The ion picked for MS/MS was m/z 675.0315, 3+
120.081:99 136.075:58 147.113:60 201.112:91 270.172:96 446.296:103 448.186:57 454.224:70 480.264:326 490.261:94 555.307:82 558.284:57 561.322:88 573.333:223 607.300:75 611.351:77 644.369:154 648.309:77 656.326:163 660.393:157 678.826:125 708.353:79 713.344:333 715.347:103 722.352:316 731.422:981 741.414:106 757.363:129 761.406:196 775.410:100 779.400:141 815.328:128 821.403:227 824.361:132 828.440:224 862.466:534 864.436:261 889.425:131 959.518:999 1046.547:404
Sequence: VVSQYSSLLSPMAVDSVLK
Estimated confidence: confident
Chemical formula: C90H151N21O29S; Monoisotopic mass: 2022.0707 Da; Precursor error: +1.0 ppm; Explained intensity: 51%; Bonds covered: 9 of 18; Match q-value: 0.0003; Protein: T-complex protein 1 subunit delta (PPAR00522_LOCUS16894, A0A7S0VJK2); Position in protein: 162-180; Order taken from the database: V1-L8, S16-L18
Peak annotations: 147.113 -> y1 | 446.296 -> y4 | 561.322 -> y5 | 660.393 -> y6 | 731.422 -> y7 | 862.466 -> y8 | 959.518 -> y9 | 480.264 -> y9²⁺ | 1046.547 -> y10 | 864.436 -> b8 | 136.075 -> immonium Y

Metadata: organism=Polytomella sp. SAG 198.80. Total cell proteins stacked in 12% SDS-PAGE, in-gel trypsin digestion; nanoLC-MS/MS on Ultimate 3000 RSLCnano with C18 column (80 min gradient) and Q Exactive HF; label-free MS1 quantification. The sample: strain: SAG 198.80; material: cells; medium: HBP medium with butyrate (1 gC/L); time: exponential growth phase. For digestion, trypsin was used. Spectra were acquired on Q Exactive HF.